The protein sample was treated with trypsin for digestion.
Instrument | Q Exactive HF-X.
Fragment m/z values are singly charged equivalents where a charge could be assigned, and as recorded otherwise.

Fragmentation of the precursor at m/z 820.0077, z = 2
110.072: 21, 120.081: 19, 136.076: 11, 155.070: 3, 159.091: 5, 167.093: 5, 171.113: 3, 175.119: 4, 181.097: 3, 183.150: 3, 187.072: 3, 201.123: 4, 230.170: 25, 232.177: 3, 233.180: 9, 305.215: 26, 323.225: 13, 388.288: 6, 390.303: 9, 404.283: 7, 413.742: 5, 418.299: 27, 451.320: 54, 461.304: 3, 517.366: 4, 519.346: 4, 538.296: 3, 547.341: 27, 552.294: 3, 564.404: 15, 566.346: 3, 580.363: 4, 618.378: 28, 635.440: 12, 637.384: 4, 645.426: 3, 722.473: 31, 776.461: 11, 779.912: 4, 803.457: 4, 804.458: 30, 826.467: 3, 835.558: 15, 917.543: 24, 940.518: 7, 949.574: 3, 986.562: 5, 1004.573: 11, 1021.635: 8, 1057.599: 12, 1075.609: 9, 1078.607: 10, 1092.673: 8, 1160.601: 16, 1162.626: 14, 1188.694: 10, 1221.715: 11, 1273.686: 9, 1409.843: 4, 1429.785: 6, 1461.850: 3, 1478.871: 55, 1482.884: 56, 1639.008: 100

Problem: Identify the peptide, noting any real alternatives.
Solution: (+304.21)-LEAWLSALK(+304.21), 0.99

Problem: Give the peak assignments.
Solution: 159.09 -> imm. W | 201.12 -> LS internal | 305.22 -> intact tag | 390.30 -> a1 | 418.30 -> b1 | 451.32 -> y1 | 519.35 -> a2 | 547.34 -> b2 | 564.40 -> y2 | 618.38 -> b3 | 635.44 -> y3 | 722.47 -> y4 | 776.46 -> a4 | 804.46 -> b4 | 835.56 -> y5 | 917.54 -> b5 | 986.56 -> b6-H2O | 1004.57 -> b6 | 1021.64 -> y6 | 1057.60 -> b7-H2O | 1075.61 -> b7 | 1092.67 -> y7 | 1188.69 -> b8 | 1221.72 -> y8 | 1639.01 -> precursor

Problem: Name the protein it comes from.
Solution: Antithrombin-III (SERPINC1, A0A9F2KUX5), residues 322 to 330.

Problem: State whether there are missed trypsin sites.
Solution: No.

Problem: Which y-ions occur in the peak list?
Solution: y1, y2, y3, y4, y5, y6, y7 and y8.